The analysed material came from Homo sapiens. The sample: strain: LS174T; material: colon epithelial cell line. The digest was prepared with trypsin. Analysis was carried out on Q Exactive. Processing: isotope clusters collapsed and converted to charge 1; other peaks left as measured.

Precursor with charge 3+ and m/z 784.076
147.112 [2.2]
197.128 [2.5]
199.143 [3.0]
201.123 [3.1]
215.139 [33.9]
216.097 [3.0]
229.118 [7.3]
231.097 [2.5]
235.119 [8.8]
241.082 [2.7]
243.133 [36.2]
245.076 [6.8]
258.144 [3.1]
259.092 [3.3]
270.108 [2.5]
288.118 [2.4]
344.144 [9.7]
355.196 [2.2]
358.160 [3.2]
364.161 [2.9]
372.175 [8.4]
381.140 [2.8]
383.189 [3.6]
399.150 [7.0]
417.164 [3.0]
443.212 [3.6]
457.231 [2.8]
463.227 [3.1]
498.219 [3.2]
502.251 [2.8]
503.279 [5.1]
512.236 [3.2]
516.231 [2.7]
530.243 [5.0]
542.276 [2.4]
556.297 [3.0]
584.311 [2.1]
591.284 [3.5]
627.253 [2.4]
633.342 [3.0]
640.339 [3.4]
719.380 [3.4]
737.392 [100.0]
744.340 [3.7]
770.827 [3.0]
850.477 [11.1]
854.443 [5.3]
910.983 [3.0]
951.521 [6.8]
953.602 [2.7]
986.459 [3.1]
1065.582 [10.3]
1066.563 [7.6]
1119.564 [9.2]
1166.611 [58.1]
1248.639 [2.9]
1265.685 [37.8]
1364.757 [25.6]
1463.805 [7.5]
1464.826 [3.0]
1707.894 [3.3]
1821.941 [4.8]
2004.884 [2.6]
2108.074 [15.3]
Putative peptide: IEESAIDEVVVTNTIPHEVQK
Reliability: very high, 99%
Calculated mass: 2349.2064 Da; Backbone bonds with an ion: 14 of 20; Source protein: Phosphoribosyl pyrophosphate synthase-associated protein 2 (PRPSAP2, O60256); Location: 310-330; Protein's organism: Homo sapiens; Measured neutral mass: 2349.206 Da
Assigned peaks: {"y(6)": 737.392, "y(10)": 1166.611, "y(11)": 1265.685, "b(2)": 243.133, "a(2)": 215.139, "y(12)": 1364.757, "y(19)": 2108.074, "y(7)": 850.477, "internal-DEV": 344.144, "internal-PH": 235.119, "b(3)": 372.175, "y(13)": 1463.805, "internal-ID": 229.118, "y(8)": 951.521, "internal-DE": 245.076, "y(15)++": 854.443, "y(4)": 503.279, "b(5)": 530.243, "internal-DEVV": 443.212, "internal-PHEVQ": 591.284, "y(6)-H2O": 719.380, "y(5)": 640.339, "internal-EE": 259.092, "y(15)": 1707.894, "internal-IDE": 358.160, "b(5)-H2O": 512.236, "internal-PHEV": 463.227, "b(9)": 986.459, "y(2)-NH3": 258.144, "internal-VT": 201.123, "internal-TN": 216.097, "internal-VV": 199.143, "y(16)++": 910.983, "y(11)++": 633.342, "y(11)-NH3": 1248.639, "internal-PHE": 364.161, "a(5)": 502.251, "internal-IDEV": 457.231, "internal-EE-H2O": 241.082, "internal-ESA-H2O": 270.108, "internal-EE-CO": 231.097, "internal-ESA": 288.118, "y(1)": 147.112}